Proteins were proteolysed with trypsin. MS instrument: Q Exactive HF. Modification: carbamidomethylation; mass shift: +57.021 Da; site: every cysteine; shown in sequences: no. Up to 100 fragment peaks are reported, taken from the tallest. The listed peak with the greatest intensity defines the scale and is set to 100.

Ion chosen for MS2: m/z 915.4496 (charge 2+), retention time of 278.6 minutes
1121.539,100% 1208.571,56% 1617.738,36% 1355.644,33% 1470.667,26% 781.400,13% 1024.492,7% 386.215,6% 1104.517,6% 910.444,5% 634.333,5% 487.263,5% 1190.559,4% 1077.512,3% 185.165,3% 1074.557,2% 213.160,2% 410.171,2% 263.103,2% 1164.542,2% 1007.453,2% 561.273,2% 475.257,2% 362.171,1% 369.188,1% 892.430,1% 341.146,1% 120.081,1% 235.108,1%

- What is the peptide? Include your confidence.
  LVFDFSPNEFFTPNR (99%)

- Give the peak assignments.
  {"120.081": "immonium F", "185.165": "a2+", "213.160": "b2+", "235.108": "internal-FS", "263.103": "internal-FD", "341.146": "internal-PNE", "362.171": "internal-VFD", "369.188": "y3-NH3+", "386.215": "y3+", "410.171": "internal-FDF", "475.257": "b4+", "487.263": "y4+", "561.273": "y9++", "634.333": "y5+", "781.400": "y6+", "892.430": "y7-H2O+", "910.444": "y7+", "1007.453": "y8-NH3+", "1024.492": "y8+", "1104.517": "y9-NH3+", "1121.539": "y9+", "1190.559": "y10-H2O+", "1208.571": "y10+", "1355.644": "y11+", "1470.667": "y12+", "1617.738": "y13+"}